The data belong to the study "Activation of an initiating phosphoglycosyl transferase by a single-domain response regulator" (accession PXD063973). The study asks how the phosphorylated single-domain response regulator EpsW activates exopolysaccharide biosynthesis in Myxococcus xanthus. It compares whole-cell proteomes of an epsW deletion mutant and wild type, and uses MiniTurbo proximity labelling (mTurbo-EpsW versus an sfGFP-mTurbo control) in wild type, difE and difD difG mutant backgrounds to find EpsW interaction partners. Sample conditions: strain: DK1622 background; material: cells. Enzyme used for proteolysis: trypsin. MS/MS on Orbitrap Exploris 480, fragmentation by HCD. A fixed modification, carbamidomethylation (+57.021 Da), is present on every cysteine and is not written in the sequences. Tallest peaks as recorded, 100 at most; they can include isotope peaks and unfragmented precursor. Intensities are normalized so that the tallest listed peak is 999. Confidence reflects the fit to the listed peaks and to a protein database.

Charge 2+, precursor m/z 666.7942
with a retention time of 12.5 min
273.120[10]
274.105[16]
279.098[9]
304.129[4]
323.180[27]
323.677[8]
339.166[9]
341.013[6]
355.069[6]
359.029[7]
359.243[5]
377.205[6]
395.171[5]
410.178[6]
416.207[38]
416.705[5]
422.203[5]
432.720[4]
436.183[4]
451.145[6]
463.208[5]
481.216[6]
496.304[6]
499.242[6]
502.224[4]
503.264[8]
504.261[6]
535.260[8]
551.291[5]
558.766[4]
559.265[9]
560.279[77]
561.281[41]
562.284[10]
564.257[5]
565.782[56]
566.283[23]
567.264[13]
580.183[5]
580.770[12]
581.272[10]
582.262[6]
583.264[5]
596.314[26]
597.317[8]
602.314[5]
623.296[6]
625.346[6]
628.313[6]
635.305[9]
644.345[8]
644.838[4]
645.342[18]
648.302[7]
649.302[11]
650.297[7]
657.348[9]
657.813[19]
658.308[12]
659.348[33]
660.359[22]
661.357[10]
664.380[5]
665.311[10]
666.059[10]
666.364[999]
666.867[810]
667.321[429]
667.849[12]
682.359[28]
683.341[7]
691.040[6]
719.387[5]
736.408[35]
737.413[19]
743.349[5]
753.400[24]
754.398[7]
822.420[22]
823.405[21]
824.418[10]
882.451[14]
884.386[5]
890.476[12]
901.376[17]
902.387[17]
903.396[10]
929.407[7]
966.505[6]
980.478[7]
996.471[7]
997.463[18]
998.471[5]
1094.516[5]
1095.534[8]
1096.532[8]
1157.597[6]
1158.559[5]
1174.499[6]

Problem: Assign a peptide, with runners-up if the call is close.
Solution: GDYDEAGEHLAR
Conf.: 99%

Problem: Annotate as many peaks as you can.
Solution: y6 682.359; y7 753.400; y9 997.463; y8 882.451; y10^2 580.770; y10^2 iso1 581.272; y7 iso1 754.398; y7^2 377.205; y5 625.346; y4 496.304; y9^2 499.242; b4 451.145; b5 580.183; y3 359.243; y9 iso1 998.471; y8-18^2 432.720

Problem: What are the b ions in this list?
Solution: b4 and b5.